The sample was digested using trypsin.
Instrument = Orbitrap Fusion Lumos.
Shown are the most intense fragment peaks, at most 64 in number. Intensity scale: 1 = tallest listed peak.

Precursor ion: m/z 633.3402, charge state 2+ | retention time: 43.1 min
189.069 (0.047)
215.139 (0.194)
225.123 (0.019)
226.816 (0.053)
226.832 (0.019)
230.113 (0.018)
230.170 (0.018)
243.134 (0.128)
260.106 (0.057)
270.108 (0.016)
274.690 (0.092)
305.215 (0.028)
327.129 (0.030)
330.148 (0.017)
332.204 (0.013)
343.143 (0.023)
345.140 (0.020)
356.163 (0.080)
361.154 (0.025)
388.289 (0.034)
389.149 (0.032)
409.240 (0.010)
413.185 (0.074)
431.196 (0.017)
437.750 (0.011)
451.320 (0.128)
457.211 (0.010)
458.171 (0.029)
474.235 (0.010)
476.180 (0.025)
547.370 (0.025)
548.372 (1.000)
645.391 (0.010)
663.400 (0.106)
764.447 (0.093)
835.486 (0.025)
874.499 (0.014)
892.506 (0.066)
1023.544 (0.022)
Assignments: MG internal at 189.07; a2 at 215.14; b2-H2O at 225.12; GAT internal at 230.11; b2 at 243.13; MGA internal at 260.11; whole tag at 305.22; GATD internal at 345.14; b3-H2O at 356.16; MGAT internal at 361.15; y5-H2O++ at 409.24; b4-H2O at 413.19; b4 at 431.20; y6-H2O++ at 437.75; y1 at 451.32; y2 at 548.37; y3-H2O at 645.39; y3 at 663.40; y4 at 764.45; y5 at 835.49; y6-H2O at 874.50; y6 at 892.51; y7 at 1023.54
Candidates, best first:
#1 EIMGATDPK(+304.21): confident, 99%
Modified residues: a TMTpro tag on K9
Formula: C48[13C]7H93N11[15N]2O18S
Monoisotopic mass: 1264.6658 Da
Share of listed intensity explained: 83%
Protein: Nucleoside diphosphate kinase (ndk, Q6MGU4)
Protein's organism: Bdellovibrio bacteriovorus
Measured neutral mass: 1264.666 Da
Order not fixed by the main ion series: E1-I2